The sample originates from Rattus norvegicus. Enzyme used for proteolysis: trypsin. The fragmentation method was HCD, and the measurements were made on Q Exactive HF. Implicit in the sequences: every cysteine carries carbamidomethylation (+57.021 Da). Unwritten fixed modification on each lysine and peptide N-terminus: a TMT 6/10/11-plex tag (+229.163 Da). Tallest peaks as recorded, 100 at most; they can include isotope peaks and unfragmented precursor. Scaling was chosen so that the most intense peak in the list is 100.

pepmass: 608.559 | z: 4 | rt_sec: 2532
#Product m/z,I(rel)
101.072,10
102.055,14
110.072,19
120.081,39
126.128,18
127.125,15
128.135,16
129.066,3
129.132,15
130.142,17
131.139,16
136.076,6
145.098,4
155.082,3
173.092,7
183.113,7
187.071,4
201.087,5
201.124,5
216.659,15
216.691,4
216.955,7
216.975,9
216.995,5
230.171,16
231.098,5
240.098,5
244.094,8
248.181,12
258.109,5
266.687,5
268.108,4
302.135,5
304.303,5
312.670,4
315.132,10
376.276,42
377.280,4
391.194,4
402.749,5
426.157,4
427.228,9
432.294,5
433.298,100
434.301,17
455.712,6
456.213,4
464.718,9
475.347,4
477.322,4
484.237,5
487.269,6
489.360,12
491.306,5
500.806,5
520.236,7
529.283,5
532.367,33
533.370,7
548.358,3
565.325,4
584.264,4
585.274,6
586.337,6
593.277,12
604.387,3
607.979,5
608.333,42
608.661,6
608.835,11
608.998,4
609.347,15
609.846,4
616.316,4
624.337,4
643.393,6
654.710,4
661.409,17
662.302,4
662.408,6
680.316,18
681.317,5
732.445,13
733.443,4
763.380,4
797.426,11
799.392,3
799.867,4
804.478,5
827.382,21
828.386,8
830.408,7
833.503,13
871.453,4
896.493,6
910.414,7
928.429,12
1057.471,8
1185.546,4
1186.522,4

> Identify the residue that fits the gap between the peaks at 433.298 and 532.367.
The two peaks differ by 99.069; this matches valine (V), residue mass 99.068.

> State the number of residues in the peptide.
18 residues long.

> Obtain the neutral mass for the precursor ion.
That works out to 2430.207 Da: (m/z − 1.00728) × 4.

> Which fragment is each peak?
376.28 = y1 +K, 433.30 = y2 +G, 532.37 = y3 +V, 266.69 = y3^2+, 661.41 = y4 +E, 732.45 = y5 +A, 833.50 = y6 +T, 593.28 = b3 +M[Oxidation]TD, 680.32 = b4 +S, 827.38 = b5 +F, 928.43 = b6 +T, 1057.47 = b7 +E, 643.39 = y4-18, 529.28 = b3-64, 616.32 = b4-64, 662.30 = b4-18, 763.38 = b5-64, 910.41 = b6-18, 799.39 = a5, 145.10 = internal TA-28, 155.08 = internal TA-18, 173.09 = internal TA, 183.11 = internal VT-18, 187.07 = internal AD, 201.09 = internal AE, 201.12 = internal VT, 231.10 = internal TE, 240.10 = internal EQ-18, 244.09 = internal DQ, 258.11 = internal EQ, 302.14 = internal TAE, 315.13 = internal QAD, 101.07 = Q immonium, 102.06 = E immonium, 120.08 = F immonium, 230.17 = intact tag, 126.13 = reporter ion, 127.13 = reporter ion, 128.14 = reporter ion, 129.13 = reporter ion, 130.14 = reporter ion, 131.14 = reporter ion, 377.28 = y1 iso1, 434.30 = y2 iso1, 533.37 = y3 iso1, 662.41 = y4 iso1, 681.32 = b4 iso1, 733.44 = y5 iso1, 828.39 = b5 iso1

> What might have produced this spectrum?
1. M[Oxidation]TDSFTEQADQVTAEVGK (99%)

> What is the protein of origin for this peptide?
Dihydropteridine reductase (Qdpr, P11348), residues 53 to 70.

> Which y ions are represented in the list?
y1, y2, y3, y4, y5 and y6.

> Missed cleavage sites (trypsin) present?
None present.